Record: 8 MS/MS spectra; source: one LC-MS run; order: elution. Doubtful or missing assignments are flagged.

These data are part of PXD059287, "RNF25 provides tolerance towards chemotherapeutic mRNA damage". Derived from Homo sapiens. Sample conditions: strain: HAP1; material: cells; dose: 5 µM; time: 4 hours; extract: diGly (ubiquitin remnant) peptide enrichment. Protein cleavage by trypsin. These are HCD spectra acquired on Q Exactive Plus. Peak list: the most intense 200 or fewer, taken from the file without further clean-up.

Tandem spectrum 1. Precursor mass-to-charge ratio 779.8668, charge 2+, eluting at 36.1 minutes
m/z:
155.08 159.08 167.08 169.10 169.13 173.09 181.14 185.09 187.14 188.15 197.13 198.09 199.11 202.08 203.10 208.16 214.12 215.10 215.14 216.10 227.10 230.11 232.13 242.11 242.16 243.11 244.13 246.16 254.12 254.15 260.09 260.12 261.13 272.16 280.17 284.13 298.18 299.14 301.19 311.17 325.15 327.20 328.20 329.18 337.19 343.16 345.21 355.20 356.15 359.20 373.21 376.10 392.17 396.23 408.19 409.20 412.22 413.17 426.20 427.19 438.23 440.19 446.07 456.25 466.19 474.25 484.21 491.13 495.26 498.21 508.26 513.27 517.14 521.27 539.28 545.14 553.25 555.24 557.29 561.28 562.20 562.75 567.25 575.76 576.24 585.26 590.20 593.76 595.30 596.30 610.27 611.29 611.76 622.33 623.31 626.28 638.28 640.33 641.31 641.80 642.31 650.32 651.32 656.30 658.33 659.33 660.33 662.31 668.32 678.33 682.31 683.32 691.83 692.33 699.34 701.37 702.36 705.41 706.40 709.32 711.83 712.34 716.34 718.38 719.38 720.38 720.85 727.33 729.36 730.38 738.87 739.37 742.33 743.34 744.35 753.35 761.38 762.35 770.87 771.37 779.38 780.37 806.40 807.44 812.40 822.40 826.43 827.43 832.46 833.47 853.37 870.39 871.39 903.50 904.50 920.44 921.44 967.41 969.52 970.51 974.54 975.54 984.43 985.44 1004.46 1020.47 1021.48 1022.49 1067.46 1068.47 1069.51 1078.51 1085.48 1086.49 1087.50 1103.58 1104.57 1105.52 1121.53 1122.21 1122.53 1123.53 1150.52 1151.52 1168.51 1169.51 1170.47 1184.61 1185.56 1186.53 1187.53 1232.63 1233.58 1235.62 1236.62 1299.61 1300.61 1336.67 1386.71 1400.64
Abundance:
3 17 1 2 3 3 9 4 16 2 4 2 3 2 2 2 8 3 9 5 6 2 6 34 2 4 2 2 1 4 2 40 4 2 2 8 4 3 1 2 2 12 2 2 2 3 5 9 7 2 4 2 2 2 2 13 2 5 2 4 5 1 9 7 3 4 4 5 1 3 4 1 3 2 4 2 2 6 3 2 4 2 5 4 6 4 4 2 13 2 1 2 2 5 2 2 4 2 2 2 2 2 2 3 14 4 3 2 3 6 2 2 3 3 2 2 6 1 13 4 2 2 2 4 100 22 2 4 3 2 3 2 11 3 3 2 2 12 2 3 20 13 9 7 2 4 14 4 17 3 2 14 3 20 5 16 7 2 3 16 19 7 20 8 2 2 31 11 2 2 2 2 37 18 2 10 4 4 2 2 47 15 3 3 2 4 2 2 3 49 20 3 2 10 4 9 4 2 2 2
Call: TGTLTTNQM[+15.9949]SVC[+125.0477]R[+6.0201] (90%)
Measured neutral mass: 1557.719 Da
Labelled peaks: 159.08 b2, 181.14 y1, 232.13 a3, 242.11 b3-H2O, 254.15 internal GTL-H2O, 260.12 b3, 261.13 b3+i, 272.16 internal GTL, 345.21 a4, 355.20 b4-H2O, 373.21 b4, 392.17 y2-NH3, 409.20 y2, 427.19 y6-NH3²⁺, 474.25 b5, 484.21 y7-NH3²⁺, 508.26 y3, 557.29 b6-H2O, 562.20 internal M[+15.9949]SVC[+125.0477], 585.26 y9-NH3²⁺, 593.76 y9²⁺, 595.30 y4, 596.30 y4+i, 641.31 y10-H2O²⁺, 641.80 y10-NH3²⁺, 642.31 y10-NH3²⁺+i, 678.33 y5-CH4SO, 691.83 y11-H2O²⁺, 692.33 y11-H2O²⁺+i, 742.33 y5, 743.34 y5+i, 744.35 y5+2i, 806.40 y6-CH4SO, 870.39 y6, 871.39 y6+i, 920.44 y7-CH4SO, 921.44 y7-CH4SO+i, 967.41 y7-NH3, 984.43 y7, 985.44 y7+i, 1021.48 y8-CH4SO, 1022.49 y8-CH4SO+i, 1067.46 y8-H2O, 1068.47 y8-H2O+i, 1085.48 y8, 1086.49 y8+i, 1087.50 y8+2i, 1122.53 y9-CH4SO, 1123.53 y9-CH4SO+i, 1168.51 y9-H2O, 1169.51 y9-NH3, 1186.53 y9, 1187.53 y9+i, 1235.62 y10-CH4SO, 1236.62 y10-CH4SO+i, 1299.61 y10, 1300.61 y10+i, 1336.67 y11-CH4SO

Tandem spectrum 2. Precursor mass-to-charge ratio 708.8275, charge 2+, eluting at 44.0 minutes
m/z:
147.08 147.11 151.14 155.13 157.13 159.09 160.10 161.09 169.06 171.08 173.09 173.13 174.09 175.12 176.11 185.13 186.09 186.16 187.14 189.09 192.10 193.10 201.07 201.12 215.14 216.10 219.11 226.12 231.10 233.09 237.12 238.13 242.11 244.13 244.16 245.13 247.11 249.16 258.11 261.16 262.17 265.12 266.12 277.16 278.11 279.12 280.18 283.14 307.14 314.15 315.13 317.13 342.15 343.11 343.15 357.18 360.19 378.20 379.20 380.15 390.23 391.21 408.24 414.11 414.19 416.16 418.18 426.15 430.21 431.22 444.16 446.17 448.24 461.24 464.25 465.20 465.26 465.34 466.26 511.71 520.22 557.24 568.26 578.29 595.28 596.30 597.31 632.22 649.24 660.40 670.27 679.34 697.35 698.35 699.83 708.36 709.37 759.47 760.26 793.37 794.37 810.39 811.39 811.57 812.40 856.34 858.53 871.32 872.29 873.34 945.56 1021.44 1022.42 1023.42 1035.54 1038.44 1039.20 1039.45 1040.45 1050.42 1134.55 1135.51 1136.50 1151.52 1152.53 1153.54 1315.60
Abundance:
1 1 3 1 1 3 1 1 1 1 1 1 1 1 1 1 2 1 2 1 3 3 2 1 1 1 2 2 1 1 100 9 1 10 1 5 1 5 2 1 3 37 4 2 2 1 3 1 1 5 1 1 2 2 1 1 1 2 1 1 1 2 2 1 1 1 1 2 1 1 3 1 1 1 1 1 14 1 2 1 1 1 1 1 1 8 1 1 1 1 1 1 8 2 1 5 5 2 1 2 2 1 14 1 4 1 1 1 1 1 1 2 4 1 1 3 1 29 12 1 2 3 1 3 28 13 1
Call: TYLC[+125.0477]NTMGQEK[+4.0251] (90%)
Source protein: Zinc finger MYM-type protein 1 (ZMYM1, Q5SVZ6) | Protein positions: 1095-1105 | Protein's organism: Homo sapiens | Measured neutral mass: 1415.640 Da
Labelled peaks: 151.14 y1, 186.09 internal GQ, 216.10 internal NT, 233.09 internal TM, 237.12 a2, 238.13 a2+i, 247.11 b2-H2O, 249.16 internal YL-CO, 258.11 internal QE, 262.17 y2-H2O, 265.12 b2, 266.12 b2+i, 277.16 internal YL, 280.18 y2, 314.15 internal LC[+125.0477]-CO, 317.13 internal MGQ, 342.15 internal LC[+125.0477], 343.11 internal C[+125.0477]N, 343.15 internal LC[+125.0477]+i, 360.19 b3-H2O, 378.20 b3, 379.20 b3+i, 390.23 y3-H2O, 391.21 y3-NH3, 408.24 y3, 418.18 internal TMGQ, 426.15 internal C[+125.0477]NT-H2O, 444.16 internal C[+125.0477]NT, 448.24 y4-NH3, 465.26 y4, 466.26 y4+i, 511.71 y8-NH3²⁺, 557.24 internal LC[+125.0477]NT, 568.26 y9-NH3²⁺, 578.29 y5-H2O, 596.30 y5, 597.31 y5+i, 679.34 y6-H2O, 697.35 y6, 698.35 y6+i, 794.37 y7-NH3, 811.39 y7, 812.40 y7+i, 1021.44 y8-H2O, 1022.42 y8-NH3, 1023.42 y8-NH3+i, 1039.45 y8, 1040.45 y8+i, 1135.51 y9-NH3, 1152.53 y9, 1153.54 y9+i, 1315.60 y10

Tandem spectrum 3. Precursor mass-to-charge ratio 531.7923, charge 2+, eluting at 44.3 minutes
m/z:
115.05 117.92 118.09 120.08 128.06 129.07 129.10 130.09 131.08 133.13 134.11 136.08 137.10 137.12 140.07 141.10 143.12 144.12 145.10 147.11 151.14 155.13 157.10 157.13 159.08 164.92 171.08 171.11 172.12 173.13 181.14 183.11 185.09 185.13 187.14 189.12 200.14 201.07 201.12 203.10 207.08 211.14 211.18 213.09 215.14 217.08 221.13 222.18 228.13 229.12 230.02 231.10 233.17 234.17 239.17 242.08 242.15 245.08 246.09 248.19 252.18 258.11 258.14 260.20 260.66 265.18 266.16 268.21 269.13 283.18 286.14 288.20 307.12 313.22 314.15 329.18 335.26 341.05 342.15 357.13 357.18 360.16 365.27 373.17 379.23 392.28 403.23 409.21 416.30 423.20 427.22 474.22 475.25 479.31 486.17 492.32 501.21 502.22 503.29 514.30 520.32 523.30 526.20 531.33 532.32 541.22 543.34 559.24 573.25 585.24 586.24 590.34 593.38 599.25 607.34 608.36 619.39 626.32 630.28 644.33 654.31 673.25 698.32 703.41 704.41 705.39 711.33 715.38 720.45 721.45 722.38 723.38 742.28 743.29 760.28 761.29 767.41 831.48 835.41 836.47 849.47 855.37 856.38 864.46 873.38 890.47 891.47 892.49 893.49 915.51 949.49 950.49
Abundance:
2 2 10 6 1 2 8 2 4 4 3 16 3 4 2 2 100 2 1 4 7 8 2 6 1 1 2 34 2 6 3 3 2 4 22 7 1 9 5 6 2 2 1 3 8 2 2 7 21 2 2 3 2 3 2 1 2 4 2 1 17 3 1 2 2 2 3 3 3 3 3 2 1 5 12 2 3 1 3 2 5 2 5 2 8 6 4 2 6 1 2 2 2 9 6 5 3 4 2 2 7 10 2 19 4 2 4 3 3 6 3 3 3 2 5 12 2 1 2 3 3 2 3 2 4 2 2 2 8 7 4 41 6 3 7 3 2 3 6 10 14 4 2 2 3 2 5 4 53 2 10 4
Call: IC[+125.0477]QEVLPK[+8.0142] (90%)
Source protein: Protein NipSnap homolog 2 (NIPSNAP2, O75323) | Protein positions: 92-99 | Protein's organism: Homo sapiens | Measured neutral mass: 1061.570 Da
Labelled peaks: 137.12 y1-H2O, 155.13 y1, 234.17 y2-H2O, 252.18 y2, 314.15 a2, 342.15 b2, 365.27 y3, 475.25 y7²⁺, 593.38 y5, 599.25 b4, 698.32 b5, 704.41 y6-NH3, 949.49 y7

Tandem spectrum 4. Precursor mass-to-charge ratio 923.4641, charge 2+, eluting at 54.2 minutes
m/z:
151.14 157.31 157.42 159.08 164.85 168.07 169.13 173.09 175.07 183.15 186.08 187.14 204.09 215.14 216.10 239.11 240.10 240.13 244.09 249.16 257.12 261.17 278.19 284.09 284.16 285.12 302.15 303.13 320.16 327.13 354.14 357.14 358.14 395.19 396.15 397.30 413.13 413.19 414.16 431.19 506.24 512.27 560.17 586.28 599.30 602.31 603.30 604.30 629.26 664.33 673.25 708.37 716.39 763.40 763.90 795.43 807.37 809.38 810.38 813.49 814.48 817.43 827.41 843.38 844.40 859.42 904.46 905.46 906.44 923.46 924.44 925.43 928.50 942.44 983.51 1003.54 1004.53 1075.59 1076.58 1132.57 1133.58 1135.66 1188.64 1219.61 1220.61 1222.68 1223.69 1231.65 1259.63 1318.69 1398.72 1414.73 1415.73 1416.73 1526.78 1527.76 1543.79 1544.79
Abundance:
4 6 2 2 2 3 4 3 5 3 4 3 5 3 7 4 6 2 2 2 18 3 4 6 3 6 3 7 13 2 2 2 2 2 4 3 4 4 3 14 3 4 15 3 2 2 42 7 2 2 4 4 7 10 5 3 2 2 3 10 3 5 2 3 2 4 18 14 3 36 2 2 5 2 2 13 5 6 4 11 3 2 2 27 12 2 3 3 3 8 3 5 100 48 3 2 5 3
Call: SSQQPVSEVSTIPC[+125.0477]PR[+6.0201] (90%)
Source protein: Pericentriolar material 1 protein (PCM1, Q15154) | Protein positions: 1572-1587 | Protein's organism: Homo sapiens | Measured neutral mass: 1844.914 Da
Labelled peaks: 175.07 b2, 187.14 internal TI-CO, 215.14 internal TI, 216.10 internal SQ, 257.12 internal QQ, 261.17 y2-NH3, 278.19 y2, 284.16 internal PVS, 285.12 b3-H2O, 303.13 b3, 414.16 b4-NH3, 431.19 b4, 512.27 internal PVSEV, 586.28 y4-NH3, 599.30 internal PVSEVS, 603.30 y4, 604.30 y4+i, 708.37 y12²⁺, 716.39 y5, 763.40 y13-H2O²⁺, 763.90 y13-H2O²⁺+i, 817.43 y6, 827.41 y14-H2O²⁺, 843.38 b8, 904.46 y7, 905.46 y7+i, 923.46 p²⁺, 925.43 b9-NH3, 1003.54 y8, 1004.53 y8+i, 1132.57 y9, 1133.58 y9+i, 1219.61 y10, 1220.61 y10+i, 1318.69 y11, 1398.72 y12-NH3, 1415.73 y12, 1416.73 y12+i, 1526.78 y13-NH3, 1543.79 y13, 1544.79 y13+i

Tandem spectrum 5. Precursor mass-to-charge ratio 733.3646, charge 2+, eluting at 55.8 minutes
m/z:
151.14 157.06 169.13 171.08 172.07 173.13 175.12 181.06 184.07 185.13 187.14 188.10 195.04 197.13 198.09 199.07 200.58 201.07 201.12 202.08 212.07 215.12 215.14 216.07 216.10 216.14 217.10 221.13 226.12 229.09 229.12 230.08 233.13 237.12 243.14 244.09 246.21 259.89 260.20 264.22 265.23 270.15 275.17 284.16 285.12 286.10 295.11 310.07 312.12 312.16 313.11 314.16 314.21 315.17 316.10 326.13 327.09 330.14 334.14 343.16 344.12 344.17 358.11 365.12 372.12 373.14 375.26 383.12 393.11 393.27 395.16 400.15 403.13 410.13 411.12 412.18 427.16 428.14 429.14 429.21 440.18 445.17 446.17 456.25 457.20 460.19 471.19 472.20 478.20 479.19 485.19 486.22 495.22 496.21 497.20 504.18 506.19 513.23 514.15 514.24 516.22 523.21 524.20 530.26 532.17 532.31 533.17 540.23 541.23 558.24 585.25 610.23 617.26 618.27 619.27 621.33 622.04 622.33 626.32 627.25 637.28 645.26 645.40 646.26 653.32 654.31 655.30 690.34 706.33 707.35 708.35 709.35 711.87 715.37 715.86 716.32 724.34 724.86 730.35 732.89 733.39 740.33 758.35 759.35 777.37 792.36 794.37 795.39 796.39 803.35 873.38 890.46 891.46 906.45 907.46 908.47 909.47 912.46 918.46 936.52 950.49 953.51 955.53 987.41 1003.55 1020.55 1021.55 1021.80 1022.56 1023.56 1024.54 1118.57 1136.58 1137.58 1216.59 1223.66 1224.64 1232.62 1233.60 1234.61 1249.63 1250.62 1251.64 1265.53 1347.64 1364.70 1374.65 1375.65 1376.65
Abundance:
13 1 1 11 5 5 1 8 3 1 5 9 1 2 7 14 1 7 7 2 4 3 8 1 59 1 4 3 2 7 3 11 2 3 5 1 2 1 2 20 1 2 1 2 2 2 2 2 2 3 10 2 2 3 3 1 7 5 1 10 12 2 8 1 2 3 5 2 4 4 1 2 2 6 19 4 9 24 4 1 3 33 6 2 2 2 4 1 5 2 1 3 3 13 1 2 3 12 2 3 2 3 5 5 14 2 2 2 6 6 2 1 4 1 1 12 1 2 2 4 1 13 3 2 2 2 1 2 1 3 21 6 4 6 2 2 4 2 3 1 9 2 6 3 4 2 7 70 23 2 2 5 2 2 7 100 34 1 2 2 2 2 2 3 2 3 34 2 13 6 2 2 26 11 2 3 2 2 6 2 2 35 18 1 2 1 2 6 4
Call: TNNDILSSC[+125.0477]EIK[+4.0251] (90%)
Source protein: Syntaxin-binding protein 4 (STXBP4, Q6ZWJ1) | Protein positions: 157-168 | Protein's organism: Homo sapiens | Measured neutral mass: 1464.715 Da
Labelled peaks: 151.14 y1, 173.13 internal LS-CO, 188.10 a2, 198.09 b2-H2O, 199.07 b2-NH3, 201.12 internal LS, 202.08 internal ND-CO, 215.14 internal EI-CO, 216.10 b2, 217.10 b2+i, 229.09 internal NN, 229.12 internal DI, 230.08 internal ND, 243.14 internal EI, 246.21 y2-H2O, 264.22 y2, 265.23 y2+i, 313.11 b3-NH3, 314.21 internal ILS, 316.10 internal SC[+125.0477], 330.14 b3, 343.16 internal NDI, 344.12 internal NND, 344.17 internal NDI+i, 358.11 internal C[+125.0477]E, 375.26 y3-H2O, 393.27 y3, 403.13 internal SSC[+125.0477], 427.16 b4-H2O, 428.14 b4-NH3, 429.14 b4-NH3+i, 445.17 b4, 446.17 b4+i, 456.25 internal NDIL, 457.20 internal NNDI, 471.19 internal C[+125.0477]EI, 472.20 internal C[+125.0477]EI+i, 532.17 internal SSC[+125.0477]E, 533.17 internal SSC[+125.0477]E+i, 541.23 b5-NH3, 621.33 y4, 622.33 y4+i, 654.31 b6-NH3, 690.34 y5-H2O, 708.35 y5, 777.37 y6-H2O, 795.39 y6, 796.39 y6+i, 890.46 y7-H2O, 891.46 y7-H2O+i, 908.47 y7, 909.47 y7+i, 1003.55 y8-H2O, 1021.55 y8, 1022.56 y8+i, 1023.56 y8+2i, 1118.57 y9-H2O, 1136.58 y9, 1137.58 y9+i, 1232.62 y10-H2O, 1233.60 y10-NH3, 1250.62 y10, 1251.64 y10+i, 1347.64 y11-NH3

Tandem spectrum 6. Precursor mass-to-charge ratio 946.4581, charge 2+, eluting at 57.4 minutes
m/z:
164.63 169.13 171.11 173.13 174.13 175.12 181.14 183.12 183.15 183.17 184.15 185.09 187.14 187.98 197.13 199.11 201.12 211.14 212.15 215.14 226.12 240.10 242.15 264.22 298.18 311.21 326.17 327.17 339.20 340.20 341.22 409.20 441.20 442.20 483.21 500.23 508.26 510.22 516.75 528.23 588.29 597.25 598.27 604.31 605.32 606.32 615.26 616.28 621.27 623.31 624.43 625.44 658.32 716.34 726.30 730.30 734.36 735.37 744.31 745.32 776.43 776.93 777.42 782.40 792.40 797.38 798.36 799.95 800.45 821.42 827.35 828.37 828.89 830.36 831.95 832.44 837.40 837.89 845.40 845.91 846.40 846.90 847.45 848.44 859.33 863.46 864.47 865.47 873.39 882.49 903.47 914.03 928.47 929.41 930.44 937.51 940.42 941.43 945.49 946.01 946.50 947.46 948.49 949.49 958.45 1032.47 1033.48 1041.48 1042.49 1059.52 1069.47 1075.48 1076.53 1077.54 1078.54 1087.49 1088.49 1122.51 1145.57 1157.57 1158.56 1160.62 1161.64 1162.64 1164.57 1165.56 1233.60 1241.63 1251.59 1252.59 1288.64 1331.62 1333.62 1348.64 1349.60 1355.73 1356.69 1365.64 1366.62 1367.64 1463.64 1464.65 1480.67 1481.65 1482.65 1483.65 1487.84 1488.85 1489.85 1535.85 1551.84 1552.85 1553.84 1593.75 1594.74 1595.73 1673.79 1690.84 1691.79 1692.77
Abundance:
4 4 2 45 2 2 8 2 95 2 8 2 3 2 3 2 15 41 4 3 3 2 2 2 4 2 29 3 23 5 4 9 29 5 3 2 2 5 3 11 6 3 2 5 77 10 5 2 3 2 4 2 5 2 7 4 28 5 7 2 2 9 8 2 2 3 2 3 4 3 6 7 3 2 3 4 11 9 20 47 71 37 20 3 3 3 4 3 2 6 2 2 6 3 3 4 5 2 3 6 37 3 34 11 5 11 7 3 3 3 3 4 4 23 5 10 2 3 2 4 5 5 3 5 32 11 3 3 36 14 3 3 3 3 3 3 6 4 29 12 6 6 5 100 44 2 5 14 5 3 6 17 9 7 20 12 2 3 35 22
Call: TVPIDDSSETLEPVC[+125.0477]R[+6.0201] (90%)
Source protein: Ubiquitin carboxyl-terminal hydrolase 16 (USP16, Q9Y5T5) | Protein positions: 10-25 | Protein's organism: Homo sapiens | Measured neutral mass: 1890.902 Da
Labelled peaks: 169.13 internal VP-CO, 173.13 a2, 174.13 a2+i, 181.14 y1, 183.15 internal PI-CO, 184.15 internal PI-CO+i, 187.14 internal TL-CO, 197.13 internal VP, 201.12 b2, 211.14 internal PI, 212.15 internal PI+i, 215.14 internal TL, 298.18 b3, 326.17 internal PID, 327.17 internal PID+i, 409.20 y2, 441.20 internal PIDD, 442.20 internal PIDD+i, 508.26 y3, 528.23 internal PIDDS, 588.29 y4-NH3, 605.32 y4, 606.32 y4+i, 615.26 internal PIDDSS, 623.31 b6-H2O, 716.34 y5-H2O, 734.36 y5, 735.37 y5+i, 797.38 b8-H2O, 837.40 y14-H2O²⁺, 837.89 y14-H2O²⁺+i, 846.40 y14²⁺, 846.90 y14²⁺+i, 847.45 y6, 948.49 y7, 949.49 y7+i, 1059.52 y8-H2O, 1077.54 y8, 1078.54 y8+i, 1158.56 b11, 1164.57 y9, 1233.60 y10-H2O, 1251.59 y10, 1252.59 y10+i, 1349.60 y11-NH3, 1366.62 y11, 1367.64 y11+i, 1463.64 y12-H2O, 1464.65 y12-H2O+i, 1481.65 y12, 1482.65 y12+i, 1483.65 y12+2i, 1594.74 y13, 1595.73 y13+i, 1673.79 y14-H2O, 1691.79 y14

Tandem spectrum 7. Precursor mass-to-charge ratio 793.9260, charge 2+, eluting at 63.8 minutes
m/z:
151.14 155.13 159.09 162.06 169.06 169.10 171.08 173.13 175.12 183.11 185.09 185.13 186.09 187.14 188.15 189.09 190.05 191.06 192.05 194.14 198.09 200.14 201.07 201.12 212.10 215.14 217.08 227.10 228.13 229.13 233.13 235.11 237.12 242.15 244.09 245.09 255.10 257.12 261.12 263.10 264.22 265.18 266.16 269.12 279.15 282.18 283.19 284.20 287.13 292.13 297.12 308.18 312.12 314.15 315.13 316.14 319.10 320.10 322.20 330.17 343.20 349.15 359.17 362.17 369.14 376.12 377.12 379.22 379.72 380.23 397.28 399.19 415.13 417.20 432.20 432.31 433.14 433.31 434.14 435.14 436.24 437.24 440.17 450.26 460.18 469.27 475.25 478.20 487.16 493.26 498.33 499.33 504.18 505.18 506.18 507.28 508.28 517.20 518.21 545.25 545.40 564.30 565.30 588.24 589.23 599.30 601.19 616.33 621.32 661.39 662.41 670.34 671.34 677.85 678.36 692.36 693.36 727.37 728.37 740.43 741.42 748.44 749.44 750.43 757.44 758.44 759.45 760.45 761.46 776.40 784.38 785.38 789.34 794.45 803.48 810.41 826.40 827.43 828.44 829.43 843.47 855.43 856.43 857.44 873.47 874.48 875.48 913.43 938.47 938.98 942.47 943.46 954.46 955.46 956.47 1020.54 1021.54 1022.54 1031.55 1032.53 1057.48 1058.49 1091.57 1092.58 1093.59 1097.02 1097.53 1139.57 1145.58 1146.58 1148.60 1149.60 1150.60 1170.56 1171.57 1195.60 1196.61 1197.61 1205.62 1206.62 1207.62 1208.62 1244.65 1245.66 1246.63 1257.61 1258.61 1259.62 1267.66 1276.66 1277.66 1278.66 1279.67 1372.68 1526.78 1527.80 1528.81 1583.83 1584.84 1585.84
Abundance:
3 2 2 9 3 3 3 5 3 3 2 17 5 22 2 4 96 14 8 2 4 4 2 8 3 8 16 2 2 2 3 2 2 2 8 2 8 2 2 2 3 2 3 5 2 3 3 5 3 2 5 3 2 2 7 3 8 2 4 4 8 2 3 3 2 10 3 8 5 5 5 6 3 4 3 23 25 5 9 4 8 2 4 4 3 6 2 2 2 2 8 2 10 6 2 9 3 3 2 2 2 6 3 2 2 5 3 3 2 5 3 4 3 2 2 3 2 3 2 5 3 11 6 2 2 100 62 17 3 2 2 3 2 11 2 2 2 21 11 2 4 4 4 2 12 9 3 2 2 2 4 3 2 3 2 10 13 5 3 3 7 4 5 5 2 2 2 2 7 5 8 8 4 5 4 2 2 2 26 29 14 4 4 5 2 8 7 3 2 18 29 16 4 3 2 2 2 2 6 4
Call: TLQVNC[+125.0477]EEIPALK[+4.0251] (60%)
Measured neutral mass: 1585.837 Da
Labelled peaks: 151.14 y1, 187.14 a2, 188.15 a2+i, 215.14 b2, 264.22 y2, 343.20 b3, 432.31 y4, 433.31 y4+i, 545.40 y5, 677.85 y11-H2O²⁺, 678.36 y11-H2O²⁺+i, 803.48 y7, 1145.58 y9, 1146.58 y9+i, 1244.65 y10, 1245.66 y10+i

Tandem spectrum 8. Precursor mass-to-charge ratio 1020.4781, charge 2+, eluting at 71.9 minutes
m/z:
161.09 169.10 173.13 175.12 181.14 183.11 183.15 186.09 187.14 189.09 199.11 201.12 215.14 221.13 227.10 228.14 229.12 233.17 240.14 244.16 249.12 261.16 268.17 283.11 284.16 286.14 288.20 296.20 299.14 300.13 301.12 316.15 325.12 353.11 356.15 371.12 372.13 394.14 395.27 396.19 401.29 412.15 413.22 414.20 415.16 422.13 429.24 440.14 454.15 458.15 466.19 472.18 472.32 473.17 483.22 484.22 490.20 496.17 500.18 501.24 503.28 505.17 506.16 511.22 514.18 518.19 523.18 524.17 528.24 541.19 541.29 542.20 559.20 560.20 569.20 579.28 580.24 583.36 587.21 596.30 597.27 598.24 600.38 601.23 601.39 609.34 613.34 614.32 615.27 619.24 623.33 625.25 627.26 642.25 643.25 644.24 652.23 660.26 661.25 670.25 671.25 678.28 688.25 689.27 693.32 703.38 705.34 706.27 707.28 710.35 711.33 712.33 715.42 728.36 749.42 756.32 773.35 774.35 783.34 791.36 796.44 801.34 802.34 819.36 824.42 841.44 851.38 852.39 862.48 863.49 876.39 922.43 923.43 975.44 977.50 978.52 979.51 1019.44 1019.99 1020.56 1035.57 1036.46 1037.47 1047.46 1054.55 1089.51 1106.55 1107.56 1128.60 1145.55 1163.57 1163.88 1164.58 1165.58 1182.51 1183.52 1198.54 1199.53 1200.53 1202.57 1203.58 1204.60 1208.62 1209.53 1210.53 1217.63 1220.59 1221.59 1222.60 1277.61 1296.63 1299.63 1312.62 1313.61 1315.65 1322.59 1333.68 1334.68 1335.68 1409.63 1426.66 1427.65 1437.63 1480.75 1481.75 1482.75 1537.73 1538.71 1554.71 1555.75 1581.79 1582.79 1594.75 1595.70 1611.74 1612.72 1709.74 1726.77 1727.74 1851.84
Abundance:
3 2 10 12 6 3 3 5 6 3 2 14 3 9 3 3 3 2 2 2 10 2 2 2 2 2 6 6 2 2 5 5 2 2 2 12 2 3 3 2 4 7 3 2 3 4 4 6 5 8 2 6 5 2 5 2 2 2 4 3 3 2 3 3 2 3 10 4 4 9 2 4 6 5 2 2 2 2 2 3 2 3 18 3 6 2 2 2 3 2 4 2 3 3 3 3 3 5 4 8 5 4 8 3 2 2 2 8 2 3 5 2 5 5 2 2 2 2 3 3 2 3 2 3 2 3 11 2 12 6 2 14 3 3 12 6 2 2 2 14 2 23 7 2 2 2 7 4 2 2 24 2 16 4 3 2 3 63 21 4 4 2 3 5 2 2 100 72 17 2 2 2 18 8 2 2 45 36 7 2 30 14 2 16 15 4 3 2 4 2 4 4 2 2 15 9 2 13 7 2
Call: LSLDGQNIYNAC[+125.0477]C[+125.0477]TLR[+6.0201] (90%)
Source protein: Polypyrimidine tract-binding protein 1 (PTBP1, P26599) | Protein positions: 239-254 | Protein's organism: Homo sapiens | Measured neutral mass: 2038.942 Da
Labelled peaks: 173.13 a2, 181.14 y1, 183.11 b2-H2O, 201.12 b2, 286.14 internal LDG, 296.20 b3-H2O, 300.13 internal GQN, 301.12 internal DGQ, 316.15 internal SLD, 395.27 y3, 413.22 internal GQNI, 414.20 internal LDGQ, 415.16 internal DGQN, 429.24 b4, 596.30 b6-H2O, 614.32 b6, 623.33 y4, 671.25 internal C[+125.0477]C[+125.0477]TL, 710.35 b7-H2O, 711.33 b7-NH3, 712.33 b7-NH3+i, 728.36 b7, 824.42 b8-NH3, 841.44 b8, 851.38 y5, 852.39 y5+i, 922.43 y6, 923.43 y6+i, 1036.46 y7, 1037.47 y7+i, 1182.51 y8-NH3, 1199.53 y8, 1200.53 y8+i, 1312.62 y9, 1313.61 y9+i, 1409.63 y10-NH3, 1426.66 y10, 1427.65 y10+i, 1554.71 y11, 1611.74 y12, 1709.74 y13-NH3, 1726.77 y13